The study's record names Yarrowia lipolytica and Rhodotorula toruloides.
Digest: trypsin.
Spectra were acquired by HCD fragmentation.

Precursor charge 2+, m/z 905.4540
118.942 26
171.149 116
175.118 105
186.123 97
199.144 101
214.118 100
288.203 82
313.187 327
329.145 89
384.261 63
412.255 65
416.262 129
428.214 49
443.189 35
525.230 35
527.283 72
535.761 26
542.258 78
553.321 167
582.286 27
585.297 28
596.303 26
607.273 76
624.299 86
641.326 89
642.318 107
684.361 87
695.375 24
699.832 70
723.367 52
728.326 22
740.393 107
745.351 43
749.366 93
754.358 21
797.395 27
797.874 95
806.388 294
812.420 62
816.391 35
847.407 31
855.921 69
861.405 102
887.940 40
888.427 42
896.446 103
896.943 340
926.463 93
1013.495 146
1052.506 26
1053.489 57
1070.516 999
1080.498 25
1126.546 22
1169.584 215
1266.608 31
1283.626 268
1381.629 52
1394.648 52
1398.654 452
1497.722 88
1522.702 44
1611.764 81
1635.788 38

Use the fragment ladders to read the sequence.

Neutral precursor mass: 1808.893 Da, from m/z 905.4540 at charge 2+.

From the C-terminus, the y series, with water plus one proton (19.018) as its origin:
y1 175.118: +156.100 = R
y2 288.203: +113.085 = L/I
y3 416.262: +128.059 = Q
y4 553.321: +137.059 = H
y5 684.361: +131.040 = M
y6 812.420: +128.059 = Q
y7 926.463: +114.043 = N
y8 1013.495: +87.032 = S
y9 1070.516: +57.021 = G
y10 1169.584: +99.068 = V
y11 1283.626: +114.042 = N
y12 1398.654: +115.028 = D
y13 1497.722: +99.068 = V
y14 1611.764: +114.042 = N
MH+ exceeds the last y ion by 198.14, corresponding to tentatively V + V

b series, read from the N-terminus, starting from a proton (1.007):
b2 199.144: +198.137 = tentatively V + V
b3 313.187: +114.043 = N
b4 412.255: +99.068 = V
b5 527.283: +115.028 = D
b6 641.326: +114.043 = N
b7 740.393: +99.067 = V
b? 1126.546: +386.153 = unidentified residues
b? 1394.648: +268.102 = possibly H + M
b? 1522.702: +128.054 = Q
b? 1635.788: +113.086 = L/I
Difference between MH+ less water and the last b ion: 156.10 = R

Partial sequence: [gap 198.137]NVDNVGSNQMHQLR. Any L could be I.

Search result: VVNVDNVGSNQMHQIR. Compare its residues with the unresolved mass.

- VV: calculated 198.137, observed 198.137
Whole peptide: calculated 1808.895 Da, measured 1808.893.

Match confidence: 99%
Labelled peaks: 175.118 -> y1, 288.203 -> y2, 416.262 -> y3, 553.321 -> y4, 684.361 -> y5, 812.420 -> y6, 926.463 -> y7, 1013.495 -> y8, 1070.516 -> y9, 535.761 -> y9++, 1169.584 -> y10, 585.297 -> y10++, 1283.626 -> y11, 642.318 -> y11++, 1398.654 -> y12, 699.832 -> y12++, 1497.722 -> y13, 749.366 -> y13++, 1611.764 -> y14, 806.388 -> y14++, 855.921 -> y15++, 199.144 -> b2, 313.187 -> b3, 412.255 -> b4, 527.283 -> b5, 641.326 -> b6, 740.393 -> b7, 1126.546 -> b11, 1394.648 -> b13, 1522.702 -> b14, 1635.788 -> b15, 1052.506 -> y9-H2O, 1053.489 -> y9-NH3, 1266.608 -> y11-NH3, 1381.629 -> y12-NH3, 797.874 -> y14-NH3++, 847.407 -> y15-NH3++, 624.299 -> b6-NH3, 723.367 -> b7-NH3, 171.149 -> a2, 384.261 -> a4, 896.446 -> prec-H2O++, 896.943 -> prec-NH3++, 186.123 -> int. VN-CO, 214.118 -> int. VN, 329.145 -> int. NVD, 428.214 -> int. VNVD, 443.189 -> int. NVDN